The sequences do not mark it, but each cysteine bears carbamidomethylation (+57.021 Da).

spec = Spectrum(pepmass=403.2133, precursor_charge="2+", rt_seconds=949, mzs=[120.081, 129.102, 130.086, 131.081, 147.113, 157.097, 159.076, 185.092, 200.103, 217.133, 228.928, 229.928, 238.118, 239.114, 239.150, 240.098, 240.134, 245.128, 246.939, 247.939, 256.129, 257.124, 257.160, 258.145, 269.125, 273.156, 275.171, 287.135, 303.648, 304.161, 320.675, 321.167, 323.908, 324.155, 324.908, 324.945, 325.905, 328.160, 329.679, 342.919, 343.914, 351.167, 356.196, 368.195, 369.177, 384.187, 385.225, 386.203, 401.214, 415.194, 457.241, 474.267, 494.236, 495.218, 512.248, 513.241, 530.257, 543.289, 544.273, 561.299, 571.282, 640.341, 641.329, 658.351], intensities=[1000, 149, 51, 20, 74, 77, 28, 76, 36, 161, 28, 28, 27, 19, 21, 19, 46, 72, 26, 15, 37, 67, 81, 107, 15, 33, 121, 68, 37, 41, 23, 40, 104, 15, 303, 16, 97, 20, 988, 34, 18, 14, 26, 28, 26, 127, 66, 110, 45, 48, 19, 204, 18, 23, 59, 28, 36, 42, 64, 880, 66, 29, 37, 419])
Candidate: FPSAQQK
Probability correct: 99%
PTMs: none
Elemental formula: C36H56N10O11
Explained intensity: 81%
Marked peaks:
- y1, 147.113
- y2, 275.171
- y4, 474.267
- y5, 561.299
- y6, 658.351
- y6²⁺, 329.679
- b2, 245.128
- y1-H2O, 129.102
- y1-NH3, 130.086
- y2-H2O, 257.160
- y2-NH3, 258.145
- y3-NH3, 386.203
- y4-NH3, 457.241
- y5-H2O, 543.289
- y5-NH3, 544.273
- y6-H2O, 640.341
- y6-NH3, 641.329
- y6-H2O²⁺, 320.675
- y6-NH3²⁺, 321.167
- b5-H2O, 513.241
- a2, 217.133
- int(SA-CO), 131.081
- int(PS-CO), 157.097
- int(SA), 159.076
- int(PS), 185.092
- int(AQ), 200.103
- int(PSA-H2O), 238.118
- int(PSA), 256.129
- int(QQ), 257.124
- int(SAQ-H2O), 269.125
- int(SAQ), 287.135
- int(AQQ), 328.160
- int(PSAQ), 384.187
- int(SAQQ), 415.194
- int(PSAQQ), 512.248
- F immonium, 120.081

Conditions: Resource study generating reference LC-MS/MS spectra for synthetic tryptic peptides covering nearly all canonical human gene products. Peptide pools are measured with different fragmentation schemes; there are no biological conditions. The method of fragmentation was HCD. Sample: chemically synthesised peptides.